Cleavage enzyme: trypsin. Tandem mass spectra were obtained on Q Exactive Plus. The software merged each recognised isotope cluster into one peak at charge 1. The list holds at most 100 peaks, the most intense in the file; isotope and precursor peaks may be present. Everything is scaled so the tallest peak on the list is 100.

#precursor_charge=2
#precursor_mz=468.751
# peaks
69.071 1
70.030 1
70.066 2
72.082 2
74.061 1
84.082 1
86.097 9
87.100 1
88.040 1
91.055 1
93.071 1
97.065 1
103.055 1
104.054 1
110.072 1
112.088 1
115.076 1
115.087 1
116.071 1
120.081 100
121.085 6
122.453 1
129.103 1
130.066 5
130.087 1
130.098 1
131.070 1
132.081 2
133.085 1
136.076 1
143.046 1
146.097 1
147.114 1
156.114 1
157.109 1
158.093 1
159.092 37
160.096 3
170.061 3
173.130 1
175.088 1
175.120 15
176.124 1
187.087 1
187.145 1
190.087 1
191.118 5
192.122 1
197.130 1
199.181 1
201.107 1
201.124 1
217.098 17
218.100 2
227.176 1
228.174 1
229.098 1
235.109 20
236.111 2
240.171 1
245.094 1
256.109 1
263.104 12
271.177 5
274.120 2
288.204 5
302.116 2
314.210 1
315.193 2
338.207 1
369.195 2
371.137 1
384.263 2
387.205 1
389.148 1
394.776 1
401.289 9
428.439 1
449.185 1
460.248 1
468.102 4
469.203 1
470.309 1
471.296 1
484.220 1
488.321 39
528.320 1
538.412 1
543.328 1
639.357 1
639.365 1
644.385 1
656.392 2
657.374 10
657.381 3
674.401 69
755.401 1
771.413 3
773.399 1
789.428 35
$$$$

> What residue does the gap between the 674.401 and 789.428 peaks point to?
The distance between the peaks is 115.027, which fits the residue mass of aspartate (D), 115.027.

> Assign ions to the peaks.
86.097 imm(L/I)
87.100 imm(L/I) M+1
88.040 imm(D)
112.088 imm(R-NH3)
120.081 imm(F)
121.085 imm(F) M+1
157.109 y1-H2O
158.093 y1-NH3
159.092 imm(W)
160.096 imm(W) M+1
173.130 int(SL-CO)
175.120 y1
176.124 y1 M+1
199.181 int(LL-CO)
201.124 int(SL)
227.176 int(LL)
235.109 a2
236.111 a2 M+1
245.094 b2-H2O
256.109 int(WS-H2O)
263.104 b2
271.177 y2-NH3
274.120 int(WS)
288.204 y2
302.116 int(DW)
314.210 int(SLL)
369.195 int(WSL-H2O)
371.137 int(DWS-H2O)
384.263 y3-NH3
387.205 int(WSL)
389.148 int(DWS)
401.289 y3
449.185 b3
470.309 y4-H2O
471.296 y4-NH3
488.321 y4
656.392 y5-H2O
657.374 y5-NH3
674.401 y5
771.413 y6-H2O
789.428 y6

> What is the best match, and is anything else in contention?
  FDWSLLR: 0.99

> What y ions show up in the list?
y1, y2, y3, y4, y5 and y6.

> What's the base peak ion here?
At m/z 120.081: imm(F), corresponding to the immonium ion of phenylalanine.

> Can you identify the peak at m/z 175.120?
At m/z 175.120 the ion is y1, which denotes the last residue (R), charge 1+.

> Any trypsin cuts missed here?
None.